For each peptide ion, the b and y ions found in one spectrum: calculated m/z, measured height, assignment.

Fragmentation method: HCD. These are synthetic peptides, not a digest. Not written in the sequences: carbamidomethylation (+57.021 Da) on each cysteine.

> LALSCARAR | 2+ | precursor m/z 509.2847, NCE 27
175.119 100 <y1>
185.128 65 <b2>
246.156 26 <y2>
360.682 11 <y6 2+>
385.245 12 <b4>
417.224 59 <y7 2+>
452.743 32 <y8 2+>
720.357 24 <y6>
833.441 18 <y7>

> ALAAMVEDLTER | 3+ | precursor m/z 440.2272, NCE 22
175.119 27 <y1>
185.128 100 <b2>
256.166 37 <b3>
327.203 28 <b4>
405.209 32 <y3>
633.320 48 <y5>
762.363 51 <y6>
861.431 39 <y7>

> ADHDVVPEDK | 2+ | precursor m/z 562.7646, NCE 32
147.113 31 <y1>
187.071 6 <b2>
262.140 59 <y2>
324.130 22 <b3>
391.182 5 <y3>
439.157 39 <b4>
469.733 100 <y8 2+>
488.235 98 <y4>
527.246 20 <y9 2+>
538.226 59 <b5>
587.304 23 <y5>
637.294 69 <b6>
686.372 17 <y6>
801.399 33 <y7>
863.389 8 <b8>

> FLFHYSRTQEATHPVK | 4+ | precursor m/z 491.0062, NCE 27
147.113 53 <y1>
172.121 3 <y3 2+>
261.160 30 <b2>
343.234 16 <y3>
472.913 14 <y12 3+>
476.245 12 <b7 2+>
518.599 43 <y13 3+>
567.622 100 <y14 3+>
605.316 20 <y15 3+>
708.865 37 <y12 2+>
741.362 11 <b12 2+>

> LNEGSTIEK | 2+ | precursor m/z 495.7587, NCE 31
147.113 71 <y1>
228.134 70 <b2>
276.155 28 <y2>
357.177 12 <b3>
389.239 17 <y3>
490.287 12 <y4>
501.230 14 <b5>
577.319 22 <y5>
634.341 92 <y6>
763.383 100 <y7>
877.426 83 <y8>

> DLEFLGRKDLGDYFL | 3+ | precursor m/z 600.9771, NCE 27
132.102 100 <y1>
229.118 56 <b2>
279.170 29 <y2>
358.161 56 <b3>
505.229 32 <b4>
537.783 3 <b9 2+>
592.309 3 <y10 2+>
594.325 2 <b10 2+>
618.313 13 <b5>
622.835 6 <b11 2+>
648.851 4 <y11 2+>
675.335 2 <b6>
680.349 46 <b12 2+>
722.385 13 <y12 2+>
761.880 63 <b13 2+>
786.906 43 <y13 2+>
831.436 8 <b7>
835.415 39 <b14 2+>
959.531 2 <b8>
1074.558 4 <b9>
1359.690 2 <b12>

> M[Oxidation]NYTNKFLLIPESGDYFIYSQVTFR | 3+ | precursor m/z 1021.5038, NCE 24
175.119 12 <y1>
262.086 11 <b2>
322.187 19 <y2>
423.235 29 <y3>
425.149 9 <b3>
514.747 17 <b8 2+>
522.303 15 <y4>
571.289 32 <b9 2+>
627.831 6 <b10 2+>
640.240 7 <b5>
650.362 14 <y5>
737.394 46 <y6>
768.334 10 <b6>
900.457 88 <y7>
904.928 100 <y15 2+>
915.403 9 <b7>
961.470 10 <y16 2+>
1013.541 72 <y8>
1028.487 22 <b8>
1141.571 51 <b9>
1160.610 29 <y9>
1254.655 79 <b10>
1323.673 13 <y10>
1438.700 7 <y11>
1495.722 8 <y12>
1582.754 8 <y13>
1808.849 27 <y15>

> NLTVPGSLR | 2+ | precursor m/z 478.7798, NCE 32
175.119 4 <y1>
228.134 25 <b2>
265.158 10 <y5 2+>
288.203 1 <y2>
314.692 2 <y6 2+>
329.182 8 <b3>
365.216 2 <y7 2+>
375.235 1 <y3>
428.250 1 <b4>
432.257 4 <y4>
529.309 100 <y5>
582.325 1 <b6>
628.378 28 <y6>
729.425 80 <y7>
842.509 1 <y8>

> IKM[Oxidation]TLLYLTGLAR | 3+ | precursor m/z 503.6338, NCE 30
175.119 10 <y1>
195.114 1 <b3 2+>
242.186 3 <b2>
246.156 5 <y2>
259.158 6 <y5 2+>
302.180 2 <b5 2+>
315.700 2 <y6 2+>
358.722 1 <b6 2+>
359.240 7 <y3>
389.222 1 <b3>
416.262 55 <y4>
440.254 2 <b7 2+>
490.269 5 <b4>
517.309 100 <y5>
547.320 1 <b9 2+>
603.353 15 <b5>
630.393 37 <y6>
716.438 19 <b6>
793.457 17 <y7>
879.501 21 <b7>
906.541 2 <y8>
992.585 3 <b8>

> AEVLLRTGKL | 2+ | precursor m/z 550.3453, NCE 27
132.102 4 <y1>
201.087 100 <b2>
260.197 6 <y2>
300.155 73 <b3>
317.218 4 <y3>
400.771 16 <y7 2+>
413.239 23 <b4>
418.266 12 <y4>
450.305 87 <y8 2+>
484.798 14 <b9 2+>
514.827 20 <y9 2+>
526.324 5 <b5>
574.367 32 <y5>
682.425 18 <b6>
687.451 70 <y6>
783.472 9 <b7>
800.535 94 <y7>
840.494 15 <b8>
899.604 75 <y8>
968.589 7 <b9>
1028.646 2 <y9>

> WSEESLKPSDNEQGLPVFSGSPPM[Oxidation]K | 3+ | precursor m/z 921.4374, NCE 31
147.113 2 <y1>
274.119 10 <b2>
294.148 2 <y2>
391.201 3 <y3>
403.161 3 <b3>
488.254 73 <y4>
522.753 1 <b9 2+>
531.768 30 <y10 2+>
532.204 4 <b4>
575.286 10 <y5>
588.310 3 <y11 2+>
619.236 2 <b5>
632.307 12 <y6>
701.810 6 <b12 2+>
719.339 23 <y7>
732.320 6 <b6>
765.839 3 <b13 2+>
794.350 11 <b14 2+>
860.415 10 <b7>
866.408 38 <y8>
903.422 3 <y17 2+>
965.476 7 <y9>
1044.500 4 <b9>
1062.529 100 <y10>
1159.527 2 <b10>
1273.570 5 <b11>
1402.612 8 <b12>
1530.671 2 <b13>
1587.692 3 <b14>
1700.776 8 <b15>

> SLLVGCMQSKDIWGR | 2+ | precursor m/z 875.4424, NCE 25
175.119 7 <y1>
201.123 28 <b2>
232.140 21 <y2>
314.207 80 <b3>
413.276 18 <b4>
418.220 32 <y3>
531.304 52 <y4>
640.797 6 <y10 2+>
646.331 21 <y5>
669.308 93 <y11 2+>
718.842 100 <y12 2+>
775.384 94 <y13 2+>
861.458 39 <y7>
989.516 21 <y8>
1120.557 30 <y9>
1219.581 36 <b11>
1280.587 18 <y10>
1332.665 11 <b12>
1337.609 94 <y11>
1436.677 8 <y12>

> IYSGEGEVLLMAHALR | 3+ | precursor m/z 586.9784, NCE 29
175.119 11 <y1>
277.155 35 <b2>
284.172 2 <y5 2+>
288.203 9 <y2>
359.240 12 <y3>
364.187 6 <b3>
406.234 7 <y7 2+>
462.776 6 <y8 2+>
496.299 24 <y4>
512.310 7 <y9 2+>
567.336 35 <y5>
576.832 3 <y10 2+>
605.342 25 <y11 2+>
669.864 10 <y12 2+>
698.374 87 <y13 2+>
698.377 87 <y6>
741.890 100 <y14 2+>
811.461 53 <y7>
823.422 35 <y15 2+>
924.545 63 <y8>
1023.613 29 <y9>
1152.656 2 <y10>
1209.677 11 <y11>